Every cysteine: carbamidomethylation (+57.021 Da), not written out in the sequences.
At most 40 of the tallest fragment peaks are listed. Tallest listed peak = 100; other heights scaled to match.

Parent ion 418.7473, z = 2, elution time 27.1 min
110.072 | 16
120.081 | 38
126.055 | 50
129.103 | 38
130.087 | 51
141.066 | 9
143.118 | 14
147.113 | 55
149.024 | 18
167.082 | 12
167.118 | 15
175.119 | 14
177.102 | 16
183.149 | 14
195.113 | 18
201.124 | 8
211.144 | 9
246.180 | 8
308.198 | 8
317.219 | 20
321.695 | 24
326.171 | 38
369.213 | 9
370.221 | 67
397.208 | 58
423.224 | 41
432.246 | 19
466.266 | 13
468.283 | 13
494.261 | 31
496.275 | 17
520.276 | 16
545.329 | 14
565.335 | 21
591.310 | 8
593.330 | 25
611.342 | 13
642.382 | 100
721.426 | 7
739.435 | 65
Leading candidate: PPPLDAVK, 0.99
PTMs: none; Chemical formula: C39H65N9O11; Error: -0.4 ppm; Cleavages seen: 7 of 7; Observed mass: 835.480 Da; Termini: one end was not made by the enzyme
Fragment assignments: [(129.103, "y1-H2O"), (130.087, "y1-NH3"), (147.113, "y1"), (167.118, "a2"), (177.102, "b2-H2O"), (183.149, "int PL-CO"), (195.113, "b2"), (211.144, "int PL"), (246.180, "y2"), (308.198, "int PPL"), (317.219, "y3"), (321.695, "y6^2"), (326.171, "int PLD"), (370.221, "y7^2"), (397.208, "int PLDA"), (423.224, "int PPLD"), (432.246, "y4"), (494.261, "int PPLDA"), (496.275, "int PLDAV"), (520.276, "b5"), (545.329, "y5"), (591.310, "b6"), (593.330, "int PPLDAV"), (642.382, "y6"), (721.426, "y7-H2O"), (739.435, "y7")]

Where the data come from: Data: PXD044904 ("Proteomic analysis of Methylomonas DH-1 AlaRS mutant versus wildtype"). The sample derives from Methylomonas sp. Experimental condition: strain: DH-1; material: cells; medium: nitrate mineral salts medium with 20% methane. enzyme=trypsin. Acquisition: HCD on Q Exactive Plus.